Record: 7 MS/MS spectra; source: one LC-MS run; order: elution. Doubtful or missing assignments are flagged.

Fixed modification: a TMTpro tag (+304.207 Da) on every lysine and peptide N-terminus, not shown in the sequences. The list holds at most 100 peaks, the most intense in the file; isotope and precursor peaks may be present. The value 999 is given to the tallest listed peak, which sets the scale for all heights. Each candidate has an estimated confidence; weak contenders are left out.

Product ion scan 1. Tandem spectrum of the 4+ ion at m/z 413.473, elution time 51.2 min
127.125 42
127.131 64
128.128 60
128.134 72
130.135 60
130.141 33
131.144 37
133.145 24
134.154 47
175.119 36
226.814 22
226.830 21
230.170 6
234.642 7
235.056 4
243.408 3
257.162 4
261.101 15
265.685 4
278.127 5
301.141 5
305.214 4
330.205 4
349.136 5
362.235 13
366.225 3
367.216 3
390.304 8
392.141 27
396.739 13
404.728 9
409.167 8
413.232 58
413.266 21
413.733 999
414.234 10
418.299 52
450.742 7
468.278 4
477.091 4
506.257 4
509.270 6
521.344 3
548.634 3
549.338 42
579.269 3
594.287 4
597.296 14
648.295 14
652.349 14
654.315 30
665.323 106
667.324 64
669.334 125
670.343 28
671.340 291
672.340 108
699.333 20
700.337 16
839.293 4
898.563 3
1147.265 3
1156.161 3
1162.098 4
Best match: GM(ox)LEAFVDHRR
Assignment confidence: 90%
Calculated monoisotopic mass: 1649.8632 Da; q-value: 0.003; Source protein: DNA gyrase subunit A (gyrA, Q6MRR7); Position in protein: 350-360
Interpreted peaks:
- tag reporter, 127.125
- tag reporter, 127.131
- tag reporter, 128.128
- tag reporter, 128.134
- tag reporter, 130.135
- tag reporter, 130.141
- tag reporter, 131.144
- tag reporter, 133.145
- tag reporter, 134.154
- y1, 175.119
- y3++, 234.642
- tag ion, 305.214
- b1, 362.235
- y7++, 450.742
- y3, 468.278
- y8-H2O++, 506.257
- b2, 509.270

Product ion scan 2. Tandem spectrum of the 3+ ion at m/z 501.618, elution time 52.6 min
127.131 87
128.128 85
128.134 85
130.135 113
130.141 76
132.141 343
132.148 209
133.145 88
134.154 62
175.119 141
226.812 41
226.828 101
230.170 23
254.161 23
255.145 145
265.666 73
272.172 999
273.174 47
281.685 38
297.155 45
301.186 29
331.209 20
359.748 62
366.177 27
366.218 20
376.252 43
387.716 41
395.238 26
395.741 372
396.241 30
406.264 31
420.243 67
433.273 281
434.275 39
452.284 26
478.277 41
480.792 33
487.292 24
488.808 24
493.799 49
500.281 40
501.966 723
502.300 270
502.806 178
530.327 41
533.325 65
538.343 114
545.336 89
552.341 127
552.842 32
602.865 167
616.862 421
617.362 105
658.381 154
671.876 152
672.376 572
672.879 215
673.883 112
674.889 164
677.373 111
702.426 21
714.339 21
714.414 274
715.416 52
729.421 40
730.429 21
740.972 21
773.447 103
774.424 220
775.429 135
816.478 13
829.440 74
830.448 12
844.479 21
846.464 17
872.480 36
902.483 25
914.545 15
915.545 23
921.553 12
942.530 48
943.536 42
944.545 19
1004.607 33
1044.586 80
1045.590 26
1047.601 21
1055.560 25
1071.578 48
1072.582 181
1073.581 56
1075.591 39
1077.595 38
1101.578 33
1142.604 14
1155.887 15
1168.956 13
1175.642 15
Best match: AGPAGAPAQFGVR
Assignment confidence: 99%
Calculated monoisotopic mass: 1501.8326 Da; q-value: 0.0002; Source protein: Phospholipase D family protein (Bd1516, Q6MMV7); Position in protein: 259-271
Interpreted peaks:
- tag reporter, 127.131
- tag reporter, 128.128
- tag reporter, 128.134
- tag reporter, 130.135
- tag reporter, 130.141
- tag reporter, 132.141
- tag reporter, 132.148
- tag reporter, 133.145
- tag reporter, 134.154
- y1, 175.119
- y3, 331.209
- b1, 376.252
- y7++, 387.716
- b2, 433.273
- b2 iso1, 434.275
- y4, 478.277
- b3, 530.327
- b5, 658.381
- y6, 677.373
- b6, 729.421
- b6 iso1, 730.429
- y7, 774.424
- y7 iso1, 775.429
- y9, 902.483
Looks chimeric with: TRIDLTVEPR, 3+, precursor 501.96. Ions: y2 272.172, y4 500.281, y6 714.414, y7 829.440, y8 942.530, b6 1004.607

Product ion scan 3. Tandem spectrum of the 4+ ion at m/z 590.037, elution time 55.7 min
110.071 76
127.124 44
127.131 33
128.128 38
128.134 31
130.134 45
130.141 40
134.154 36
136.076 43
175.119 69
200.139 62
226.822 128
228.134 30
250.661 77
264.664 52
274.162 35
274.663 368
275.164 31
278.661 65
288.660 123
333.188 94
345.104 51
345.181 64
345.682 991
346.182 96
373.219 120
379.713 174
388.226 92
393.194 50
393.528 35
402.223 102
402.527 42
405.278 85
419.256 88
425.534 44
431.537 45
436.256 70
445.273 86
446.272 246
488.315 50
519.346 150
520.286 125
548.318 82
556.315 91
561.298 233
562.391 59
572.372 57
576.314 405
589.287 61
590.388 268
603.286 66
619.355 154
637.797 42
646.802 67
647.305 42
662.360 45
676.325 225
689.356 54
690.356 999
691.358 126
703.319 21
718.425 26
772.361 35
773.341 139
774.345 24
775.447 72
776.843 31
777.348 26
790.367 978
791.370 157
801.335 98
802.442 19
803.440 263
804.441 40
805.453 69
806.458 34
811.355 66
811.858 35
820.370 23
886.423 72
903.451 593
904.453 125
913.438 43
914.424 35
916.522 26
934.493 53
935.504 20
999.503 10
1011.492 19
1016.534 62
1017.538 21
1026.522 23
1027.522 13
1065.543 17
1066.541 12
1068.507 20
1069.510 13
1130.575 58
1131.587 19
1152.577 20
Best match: NHYYEGHSMESVVFPTR
Assignment confidence: 99%
Calculated monoisotopic mass: 2356.1231 Da; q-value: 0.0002
Interpreted peaks:
- imm H, 110.071
- tag reporter, 127.124
- tag reporter, 127.131
- tag reporter, 128.128
- tag reporter, 128.134
- tag reporter, 130.134
- tag reporter, 130.141
- tag reporter, 134.154
- imm Y, 136.076
- y1, 175.119
- b2++, 278.661
- y3, 373.219
- b7+++, 402.527
- b1, 419.256
- b8+++, 431.537
- y4, 520.286
- b2, 556.315
- b7++, 603.286
- y5, 619.355
- b8-H2O++, 637.797
- b8++, 646.802
- b8++ iso1, 647.305
- b9-H2O++, 703.319
- y6, 718.425
- b10++, 776.843
- b10++ iso1, 777.348
- y7, 805.453
- y7 iso1, 806.458
- b11-H2O++, 811.355
- b11-H2O++ iso1, 811.858
- y8, 934.493
- y8 iso1, 935.504
- b5, 1011.492
- y9, 1065.543
- y9 iso1, 1066.541
- b6, 1068.507
- b6 iso1, 1069.510
- y10, 1152.577

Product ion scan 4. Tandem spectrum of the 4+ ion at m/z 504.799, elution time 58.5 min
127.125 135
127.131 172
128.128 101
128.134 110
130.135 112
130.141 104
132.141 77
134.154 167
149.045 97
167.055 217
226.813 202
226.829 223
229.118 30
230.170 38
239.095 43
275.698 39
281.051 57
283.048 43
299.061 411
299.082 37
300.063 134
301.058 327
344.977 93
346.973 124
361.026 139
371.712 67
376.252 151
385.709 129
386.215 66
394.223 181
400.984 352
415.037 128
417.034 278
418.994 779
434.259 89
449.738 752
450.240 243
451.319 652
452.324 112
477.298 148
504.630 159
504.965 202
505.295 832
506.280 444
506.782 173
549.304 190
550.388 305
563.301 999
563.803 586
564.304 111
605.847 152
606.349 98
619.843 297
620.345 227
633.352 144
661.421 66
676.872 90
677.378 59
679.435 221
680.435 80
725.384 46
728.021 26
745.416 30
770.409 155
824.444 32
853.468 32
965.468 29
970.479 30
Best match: AEQHQLNIVEVK
Assignment confidence: 99%
Calculated monoisotopic mass: 2015.1661 Da; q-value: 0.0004; Source protein: Uncharacterized protein (Bd3499, Q6MHP1); Position in protein: 92-103
Interpreted peaks:
- tag reporter, 127.125
- tag reporter, 127.131
- tag reporter, 128.128
- tag reporter, 128.134
- tag reporter, 130.135
- tag reporter, 130.141
- tag reporter, 132.141
- tag reporter, 134.154
- int VE, 229.118
- y2++, 275.698
- b1, 376.252
- b4++, 385.709
- b5++, 449.738
- b5++ iso1, 450.240
- y1, 451.319
- y1 iso1, 452.324
- a2, 477.298
- y2, 550.388
- b7++, 563.301
- b7++ iso1, 563.803
- b7++ iso2, 564.304
- b8++, 619.843
- b8++ iso1, 620.345
- b3, 633.352
- y3-H2O, 661.421
- y3, 679.435
- y3 iso1, 680.435
- b10-NH3++, 725.384
- b4, 770.409

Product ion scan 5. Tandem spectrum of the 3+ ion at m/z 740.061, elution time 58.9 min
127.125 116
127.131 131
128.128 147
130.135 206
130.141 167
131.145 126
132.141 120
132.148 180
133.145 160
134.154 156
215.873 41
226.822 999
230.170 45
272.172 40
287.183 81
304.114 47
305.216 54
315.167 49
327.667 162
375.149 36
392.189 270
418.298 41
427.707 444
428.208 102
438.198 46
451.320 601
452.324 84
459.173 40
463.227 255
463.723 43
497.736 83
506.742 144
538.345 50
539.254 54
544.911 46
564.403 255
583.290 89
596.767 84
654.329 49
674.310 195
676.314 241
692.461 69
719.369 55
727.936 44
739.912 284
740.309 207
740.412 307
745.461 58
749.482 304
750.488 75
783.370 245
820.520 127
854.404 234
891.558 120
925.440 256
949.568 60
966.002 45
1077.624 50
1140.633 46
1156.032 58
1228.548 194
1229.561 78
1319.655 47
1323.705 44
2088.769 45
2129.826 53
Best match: M(ox)MAEAASTDVAAGQIK
Assignment confidence: 65%
Alternatives: MM(ox)AEAASTDVAAGQIK (35%)
Too few site-determining ions to place the modification firmly.
Source protein: Outer membrane protein (Bd2767, Q6MJK8); Position in protein: 253-268
Interpreted peaks (first sequence):
- tag reporter, 127.125
- tag reporter, 127.131
- tag reporter, 128.128
- tag reporter, 130.135
- tag reporter, 130.141
- tag reporter, 131.145
- tag reporter, 132.141
- tag reporter, 132.148
- tag reporter, 133.145
- tag reporter, 134.154
- int STD, 304.114
- tag ion, 305.216
- int ASTD, 375.149
- y1, 451.320
- y1 iso1, 452.324
- y2, 564.403
- b2, 583.290
- b3, 654.329
- y3, 692.461
- b4-CH4SO, 719.369
- y4, 749.482
- y4 iso1, 750.488
- b4, 783.370
- y5, 820.520
- b5, 854.404
- y6, 891.558
- b6, 925.440
- b9, 1228.548
- b9 iso1, 1229.561

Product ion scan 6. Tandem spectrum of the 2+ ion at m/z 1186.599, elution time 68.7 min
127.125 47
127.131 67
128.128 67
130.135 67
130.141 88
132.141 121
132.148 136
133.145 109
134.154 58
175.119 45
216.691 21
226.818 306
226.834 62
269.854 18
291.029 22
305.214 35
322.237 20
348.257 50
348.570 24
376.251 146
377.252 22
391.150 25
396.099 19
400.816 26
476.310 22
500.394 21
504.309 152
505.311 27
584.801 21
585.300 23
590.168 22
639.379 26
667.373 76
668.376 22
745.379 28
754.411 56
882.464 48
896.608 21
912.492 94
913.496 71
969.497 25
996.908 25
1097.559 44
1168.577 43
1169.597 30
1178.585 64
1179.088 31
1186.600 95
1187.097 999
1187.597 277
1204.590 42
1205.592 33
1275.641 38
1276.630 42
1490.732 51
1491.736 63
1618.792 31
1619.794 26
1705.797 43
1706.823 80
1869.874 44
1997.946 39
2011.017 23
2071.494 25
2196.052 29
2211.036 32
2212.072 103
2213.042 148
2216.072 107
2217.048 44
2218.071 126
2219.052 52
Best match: AQYSQSQAYEGYQLYLR
Assignment confidence: 99%
Calculated monoisotopic mass: 2371.1769 Da; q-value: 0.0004; Source protein: Adventurous gliding motility protein U (B9G79_14345, A0A1Z3NB59); Position in protein: 469-485
Interpreted peaks:
- tag reporter, 127.125
- tag reporter, 127.131
- tag reporter, 128.128
- tag reporter, 130.135
- tag reporter, 130.141
- tag reporter, 132.141
- tag reporter, 132.148
- tag reporter, 133.145
- tag reporter, 134.154
- y1, 175.119
- tag ion, 305.214
- a1, 348.257
- b1, 376.251
- b1 iso1, 377.252
- a2, 476.310
- b2, 504.309
- b2 iso1, 505.311
- a3, 639.379
- b3, 667.373
- b3 iso1, 668.376
- b4, 754.411
- b5, 882.464
- y7, 912.492
- y7 iso1, 913.496
- b6, 969.497
- b7, 1097.559
- b8, 1168.577
- precursor++, 1186.600
- y9, 1204.590
- y9 iso1, 1205.592
- y10, 1275.641
- y12, 1490.732
- y12 iso1, 1491.736
- y13, 1618.792
- y13 iso1, 1619.794
- y14, 1705.797

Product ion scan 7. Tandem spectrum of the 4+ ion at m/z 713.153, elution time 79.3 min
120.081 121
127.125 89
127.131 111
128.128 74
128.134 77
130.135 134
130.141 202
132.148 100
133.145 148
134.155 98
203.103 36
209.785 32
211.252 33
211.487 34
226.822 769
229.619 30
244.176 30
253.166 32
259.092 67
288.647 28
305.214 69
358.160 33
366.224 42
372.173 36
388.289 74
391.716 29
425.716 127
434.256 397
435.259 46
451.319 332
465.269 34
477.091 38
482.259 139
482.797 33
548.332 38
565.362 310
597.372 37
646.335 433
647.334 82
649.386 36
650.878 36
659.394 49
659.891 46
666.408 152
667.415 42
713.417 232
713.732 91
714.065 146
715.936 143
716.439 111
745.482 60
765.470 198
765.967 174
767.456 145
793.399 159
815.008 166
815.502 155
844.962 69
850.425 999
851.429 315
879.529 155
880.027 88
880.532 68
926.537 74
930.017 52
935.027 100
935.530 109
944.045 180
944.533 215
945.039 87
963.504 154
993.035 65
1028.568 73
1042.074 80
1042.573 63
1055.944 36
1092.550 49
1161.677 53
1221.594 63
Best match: EPDFGIEEVVIRPTPVTTNK
Assignment confidence: 99%
Calculated monoisotopic mass: 2848.5832 Da; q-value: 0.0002; Source protein: Uncharacterized protein (Bd2490, Q6MKB5); Position in protein: 166-185
Interpreted peaks:
- imm F, 120.081
- tag reporter, 127.125
- tag reporter, 127.131
- tag reporter, 128.128
- tag reporter, 128.134
- tag reporter, 130.135
- tag reporter, 130.141
- tag reporter, 132.148
- tag reporter, 133.145
- tag reporter, 134.155
- int TT, 203.103
- int EE, 259.092
- tag ion, 305.214
- int EEV, 358.160
- int IEE, 372.173
- b1, 434.256
- b1 iso1, 435.259
- y1, 451.319
- y2-NH3, 548.332
- y2, 565.362
- b3, 646.335
- b3 iso1, 647.334
- y3-NH3, 649.386
- y9-NH3++, 650.878
- y9++, 659.394
- y9++ iso1, 659.891
- y3, 666.408
- y3 iso1, 667.415
- y10++, 715.936
- y10++ iso1, 716.439
- y11++, 765.470
- y11++ iso1, 765.967
- y4, 767.456
- b4, 793.399
- y12++, 815.008
- b12++, 844.962
- b5, 850.425
- b5 iso1, 851.429
- y13++, 879.529
- y13++ iso1, 880.027
- y13++ iso2, 880.532
- y14++, 944.045
- b6, 963.504
- b16++, 1042.074
- b16++ iso1, 1042.573
- b7, 1092.550
- y8, 1161.677
- b8, 1221.594

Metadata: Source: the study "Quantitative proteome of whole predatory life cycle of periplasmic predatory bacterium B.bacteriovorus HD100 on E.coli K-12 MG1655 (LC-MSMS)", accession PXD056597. The sample was prepared from Bdellovibrio bacteriovorus HD100. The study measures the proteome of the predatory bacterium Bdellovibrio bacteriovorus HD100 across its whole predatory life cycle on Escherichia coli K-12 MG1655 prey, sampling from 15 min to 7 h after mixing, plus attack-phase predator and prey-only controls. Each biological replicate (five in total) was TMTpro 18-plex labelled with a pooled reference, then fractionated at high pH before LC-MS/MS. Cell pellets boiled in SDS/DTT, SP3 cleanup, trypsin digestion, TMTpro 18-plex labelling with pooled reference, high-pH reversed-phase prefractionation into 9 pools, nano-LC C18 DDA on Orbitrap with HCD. Experimental condition: strain: HD100 and K-12 MG1655; material: cell pellet; genotype: wild type; medium: Ca/HEPES buffer. The peptides come from proteins digested with trypsin. Note that the instrument was Orbitrap Fusion Lumos.